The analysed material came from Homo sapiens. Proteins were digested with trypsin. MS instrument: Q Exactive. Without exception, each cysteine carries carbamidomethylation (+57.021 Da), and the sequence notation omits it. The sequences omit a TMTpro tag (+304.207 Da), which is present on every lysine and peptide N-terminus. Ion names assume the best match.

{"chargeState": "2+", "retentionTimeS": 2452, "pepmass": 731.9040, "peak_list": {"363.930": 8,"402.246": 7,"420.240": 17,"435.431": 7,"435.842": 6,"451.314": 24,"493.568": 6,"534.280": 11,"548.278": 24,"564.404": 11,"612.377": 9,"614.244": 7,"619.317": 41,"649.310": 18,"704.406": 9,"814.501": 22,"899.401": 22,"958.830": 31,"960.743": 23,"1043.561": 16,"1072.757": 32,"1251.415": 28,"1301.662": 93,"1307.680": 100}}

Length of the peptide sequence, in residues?
Peptide length = 7 residues.

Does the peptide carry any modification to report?
Modifications to report: none.

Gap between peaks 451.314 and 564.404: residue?
Taking the difference yields 113.090, in agreement with leucine or isoleucine (L/I), residue mass 113.084.

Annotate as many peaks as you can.
420.240 → b1
451.314 → y1
534.280 → b2
564.404 → y2
649.310 → b3
814.501 → y4
899.401 → b5
1043.561 → y6

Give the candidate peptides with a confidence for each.
DNDSYIK (0.98)

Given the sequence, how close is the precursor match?
The m/z should be 731.9053 in theory, so the error is -1.8 ppm.

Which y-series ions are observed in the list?
y1, y2, y4 and y6.

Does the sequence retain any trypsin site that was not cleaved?
No.

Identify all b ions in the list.
b1, b2, b3 and b5.